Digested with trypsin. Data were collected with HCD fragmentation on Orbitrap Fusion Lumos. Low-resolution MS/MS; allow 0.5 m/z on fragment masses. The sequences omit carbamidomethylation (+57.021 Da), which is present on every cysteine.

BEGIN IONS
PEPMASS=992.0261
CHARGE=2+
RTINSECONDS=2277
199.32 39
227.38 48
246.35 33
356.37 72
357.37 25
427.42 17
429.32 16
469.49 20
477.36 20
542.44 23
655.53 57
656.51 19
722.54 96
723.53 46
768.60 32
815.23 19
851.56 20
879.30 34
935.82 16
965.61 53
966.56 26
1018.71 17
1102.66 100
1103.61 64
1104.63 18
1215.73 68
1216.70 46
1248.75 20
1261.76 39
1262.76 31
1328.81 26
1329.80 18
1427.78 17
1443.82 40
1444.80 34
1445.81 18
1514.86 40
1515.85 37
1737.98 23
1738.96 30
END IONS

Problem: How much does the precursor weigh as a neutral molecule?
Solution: With 1.00728 as the proton mass, (m/z − 1.00728) × 2 = 1982.038 Da.

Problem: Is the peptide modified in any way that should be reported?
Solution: No, none.

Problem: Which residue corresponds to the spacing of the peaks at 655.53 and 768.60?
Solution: Difference 113.07, in line with leucine or isoleucine (L/I) (residue mass 113.08).

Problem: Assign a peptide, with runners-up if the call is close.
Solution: LLELADIIHNEPSYEVK [99%]

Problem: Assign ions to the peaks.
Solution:
199.32,a2
227.38,b2
246.35,y2
356.37,b3
469.49,b4
655.53,b6
656.51,b6 iso1
722.54,y6
723.53,y6 iso1
768.60,b7
851.56,y7
879.30,y15++
935.82,y16++
965.61,y8
966.56,y8 iso1
1018.71,b9
1102.66,y9
1103.61,y9 iso1
1215.73,y10
1216.70,y10 iso1
1261.76,b11
1262.76,b11 iso1
1328.81,y11
1329.80,y11 iso1
1427.78,b13-H2O
1443.82,y12
1444.80,y12 iso1
1514.86,y13
1515.85,y13 iso1
1737.98,b15
1738.96,y15-H2O

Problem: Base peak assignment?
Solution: The signal at m/z 1102.66 corresponds to y9, namely the last 9 residues (HNEPSYEVK), charge 1+.

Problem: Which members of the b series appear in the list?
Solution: b2, b3, b4, b6, b7, b9, b11 and b15.